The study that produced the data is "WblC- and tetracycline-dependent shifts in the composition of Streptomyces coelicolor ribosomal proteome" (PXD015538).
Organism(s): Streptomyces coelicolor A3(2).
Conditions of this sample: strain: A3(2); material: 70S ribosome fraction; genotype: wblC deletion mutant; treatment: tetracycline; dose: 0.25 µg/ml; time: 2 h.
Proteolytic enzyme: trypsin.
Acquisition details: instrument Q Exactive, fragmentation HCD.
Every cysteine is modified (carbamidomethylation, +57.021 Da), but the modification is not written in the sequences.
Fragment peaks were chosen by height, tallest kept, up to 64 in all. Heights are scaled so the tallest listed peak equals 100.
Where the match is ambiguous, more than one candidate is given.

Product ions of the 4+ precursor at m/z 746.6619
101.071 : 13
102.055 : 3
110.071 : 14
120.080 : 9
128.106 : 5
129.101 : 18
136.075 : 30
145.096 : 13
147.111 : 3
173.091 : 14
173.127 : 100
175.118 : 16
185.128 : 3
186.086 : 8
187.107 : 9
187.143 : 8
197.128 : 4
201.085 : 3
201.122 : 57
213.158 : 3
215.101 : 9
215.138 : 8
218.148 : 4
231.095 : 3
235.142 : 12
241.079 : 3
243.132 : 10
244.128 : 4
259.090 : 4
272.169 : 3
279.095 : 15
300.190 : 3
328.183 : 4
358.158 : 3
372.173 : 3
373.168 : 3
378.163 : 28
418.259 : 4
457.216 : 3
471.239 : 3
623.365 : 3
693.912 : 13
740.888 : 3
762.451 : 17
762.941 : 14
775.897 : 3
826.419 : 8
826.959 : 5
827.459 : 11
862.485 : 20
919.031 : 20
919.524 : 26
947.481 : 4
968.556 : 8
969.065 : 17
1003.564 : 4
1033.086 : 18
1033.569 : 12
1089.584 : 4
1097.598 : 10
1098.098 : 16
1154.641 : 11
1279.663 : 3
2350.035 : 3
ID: TVVYDVLEEVIAEHPVLLNRAPTLHR
Estimated probability: 0.90
Modified residues: none; Chemical formula: C135H219N37O39; Calculated mass: 2982.6291 Da; Precursor mass error: -3.5 ppm; Bonds covered: 12 of 25; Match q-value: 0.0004; Source protein: DNA-directed RNA polymerase subunit beta' (rpoC, Q8CJT1); Position in protein: 481-506; Species: Streptomyces coelicolor; Order taken from the database: T1-V2, Y4-L7, P15-A21, P22-H25
Fragment ions: 175.118 y1 +R, 623.365 y5, 693.912 y12++, 762.451 y13++ +H, 826.959 y14++ +E, 862.485 y15++ +A, 919.031 y16++ +I, 968.556 y17++ +V, 1033.086 y18++ +E, 1097.598 y19++ +E, 201.122 b2 +TV, 300.190 b3 +V, 173.127 a2, 173.091 int(AE-CO), 185.128 int(IA), 187.107 int(DV-CO), 187.143 int(TL-CO), 197.128 int(PV), 201.085 int(AE), 213.158 int(VL), 215.101 int(DV), 215.138 int(TL), 231.095 int(EE-CO), 241.079 int(EE-H2O), 243.132 int(LE), 259.090 int(EE), 279.095 int(YD), 328.183 int(DVL), 358.158 int(EEV), 372.173 int(LEE), 378.163 int(VYD), 471.239 int(VLEE), 102.055 imm(E), 110.071 imm(H), 136.075 imm(Y), 969.065 y17++ iso1, 1098.098 y19++ iso1